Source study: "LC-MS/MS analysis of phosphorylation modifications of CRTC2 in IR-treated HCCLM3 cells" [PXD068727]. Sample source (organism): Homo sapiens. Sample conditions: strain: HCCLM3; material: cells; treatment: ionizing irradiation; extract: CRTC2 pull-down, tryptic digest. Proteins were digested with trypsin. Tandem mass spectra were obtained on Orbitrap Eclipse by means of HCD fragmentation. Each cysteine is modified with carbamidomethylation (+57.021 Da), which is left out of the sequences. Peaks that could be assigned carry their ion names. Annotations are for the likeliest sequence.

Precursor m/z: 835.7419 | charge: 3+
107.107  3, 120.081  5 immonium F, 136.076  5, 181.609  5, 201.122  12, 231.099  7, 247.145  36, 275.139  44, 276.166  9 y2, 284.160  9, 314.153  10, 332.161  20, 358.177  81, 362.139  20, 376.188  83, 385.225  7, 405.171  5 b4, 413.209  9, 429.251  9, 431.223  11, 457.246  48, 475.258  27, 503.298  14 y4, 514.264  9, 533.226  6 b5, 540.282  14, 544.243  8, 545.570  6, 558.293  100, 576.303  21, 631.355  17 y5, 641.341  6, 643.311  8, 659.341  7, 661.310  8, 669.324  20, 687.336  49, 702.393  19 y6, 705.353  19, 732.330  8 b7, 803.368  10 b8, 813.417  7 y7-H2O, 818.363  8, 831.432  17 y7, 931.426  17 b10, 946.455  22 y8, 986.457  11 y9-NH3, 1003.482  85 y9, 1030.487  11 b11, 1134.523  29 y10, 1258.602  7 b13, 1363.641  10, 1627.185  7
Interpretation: GAFEQQAAGAVLDLMGDEAQNLTR [high]
Precursor error: +2.9 ppm | Matched intensity: 29% | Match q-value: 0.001 | From protein: ATP-dependent RNA helicase DDX54 (DDX54, Q8TDD1) | Location: 702-725 | Specificity: one end was not made by the enzyme | Order not shown by the fragments: G1-E4, Q6-A7, G9-A10, L12-D13, N21-L22, T23-R24